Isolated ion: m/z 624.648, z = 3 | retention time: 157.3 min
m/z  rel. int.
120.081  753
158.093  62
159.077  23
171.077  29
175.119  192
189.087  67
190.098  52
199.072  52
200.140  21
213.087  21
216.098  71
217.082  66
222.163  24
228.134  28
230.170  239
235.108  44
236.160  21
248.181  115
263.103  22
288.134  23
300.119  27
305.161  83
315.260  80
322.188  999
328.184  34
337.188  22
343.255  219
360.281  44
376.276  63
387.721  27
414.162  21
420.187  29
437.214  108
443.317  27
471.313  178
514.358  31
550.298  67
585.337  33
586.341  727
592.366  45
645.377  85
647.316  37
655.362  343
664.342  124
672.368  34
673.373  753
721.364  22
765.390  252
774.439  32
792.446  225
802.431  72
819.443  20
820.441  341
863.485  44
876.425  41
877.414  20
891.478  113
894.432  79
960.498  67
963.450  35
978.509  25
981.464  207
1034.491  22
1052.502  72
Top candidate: [+229.1629]-LQDSFASETNLDFR 0.99
Formula: C79[13C]4H127N20[15N]O28
Share of listed intensity explained: 91%
Bond coverage: 13 of 13
Source protein: Nuclear pore complex protein Nup205 (NUP205, Q92621)
Position in protein: 1936-1949
Species: Homo sapiens
Residues whose order the peaks leave open: none
Assignments: 120.081 imm F | 158.093 y1-NH3 | 159.077 int AS | 175.119 y1 | 189.087 int SE-CO | 199.072 int SE-H2O | 200.140 int NL-CO | 216.098 int TN | 217.082 int SE | 228.134 int NL | 230.170 tag ion | 235.108 int SF | 263.103 int DF | 305.161 y2-NH3 | 315.260 a1 | 322.188 y2 | 343.255 b1 | 420.187 y3-NH3 | 437.214 y3 | 443.317 a2 | 471.313 b2 | 550.298 y4 | 586.341 b3 | 645.377 a4 | 647.316 y5-NH3 | 655.362 b4-H2O | 664.342 y5 | 673.373 b4 | 765.390 y6 | 792.446 a5 | 802.431 b5-H2O | 820.441 b5 | 863.485 a6 | 876.425 y7-H2O | 877.414 y7-NH3 | 891.478 b6 | 894.432 y7 | 960.498 b7-H2O | 963.450 y8-H2O | 978.509 b7 | 981.464 y8 | 1034.491 y9-H2O | 1052.502 y9

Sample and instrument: The specimen is from Homo sapiens. Experimental condition: material: lung tissue; clinical group: never-smoker lung adenocarcinoma without EGFR or ALK alteration; extract: tryptic peptides, high-pH reversed-phase fraction, global proteome; fraction: 8. The peptides result from digestion with trypsin. Fragmentation by HCD; spectra measured on Q Exactive.